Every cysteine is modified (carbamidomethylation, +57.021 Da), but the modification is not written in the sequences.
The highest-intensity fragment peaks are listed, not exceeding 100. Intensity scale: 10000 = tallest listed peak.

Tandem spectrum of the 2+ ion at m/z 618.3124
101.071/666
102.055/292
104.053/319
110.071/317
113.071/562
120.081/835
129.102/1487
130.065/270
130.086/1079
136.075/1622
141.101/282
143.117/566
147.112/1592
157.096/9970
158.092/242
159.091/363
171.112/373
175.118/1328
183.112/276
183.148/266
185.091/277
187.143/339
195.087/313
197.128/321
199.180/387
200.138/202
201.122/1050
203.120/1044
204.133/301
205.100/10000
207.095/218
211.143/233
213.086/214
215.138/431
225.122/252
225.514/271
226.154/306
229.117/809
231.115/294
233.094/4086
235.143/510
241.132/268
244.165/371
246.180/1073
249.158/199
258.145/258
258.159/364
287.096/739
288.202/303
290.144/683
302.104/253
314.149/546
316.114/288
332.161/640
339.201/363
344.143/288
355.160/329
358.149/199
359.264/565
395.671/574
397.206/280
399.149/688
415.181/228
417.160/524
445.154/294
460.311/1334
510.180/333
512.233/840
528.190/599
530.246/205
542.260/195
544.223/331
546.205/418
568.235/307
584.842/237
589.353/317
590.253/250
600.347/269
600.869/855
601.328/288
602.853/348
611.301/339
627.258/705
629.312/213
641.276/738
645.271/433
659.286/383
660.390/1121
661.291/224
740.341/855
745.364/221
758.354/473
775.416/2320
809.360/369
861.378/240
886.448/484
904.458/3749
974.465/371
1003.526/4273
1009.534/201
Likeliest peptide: TMVEDAETIVK
Reliability: 99%
Not ruled out: none close
PTMs: none
Molecular formula: C52H90N12O20S
Bond coverage: 9 of 10
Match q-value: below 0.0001
Measured neutral mass: 1234.610 Da
Fragment assignments: 205.100 = a2, 1003.526 = y9, 233.094 = b2, 904.458 = y8, 775.416 = y7, 147.112 = y1, 129.102 = y1-H2O, 460.311 = y4, 660.390 = y6, 130.086 = y1-NH3, 246.180 = y2, 201.122 = int. VE-CO, 203.120 = int. MV-CO, 229.117 = int. VE, 332.161 = b3, 359.264 = y3, 314.149 = b3-H2O, 417.160 = int. DAET, 886.448 = y8-H2O, 215.138 = int. TI, 187.143 = int. TI-CO, 197.128 = int. TI-H2O, 104.053 = M immonium, 589.353 = y5, 445.154 = int. EDAE, 231.115 = int. MV, 102.055 = E immonium, 344.143 = int. VED, 316.114 = int. EDA, 415.181 = int. VEDA

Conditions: Sample details: organism: Arabidopsis thaliana; strain: Col-0; material: purified chloroplasts from rosette leaves; time: about 9 weeks after sowing; medium: potting mix, short day (10 h light); extract: PreOmics iST lysis, S-trap tryptic digest. The enzyme used for digestion was trypsin. Mass spectrometer: Q Exactive HF. Fragmentation method: HCD.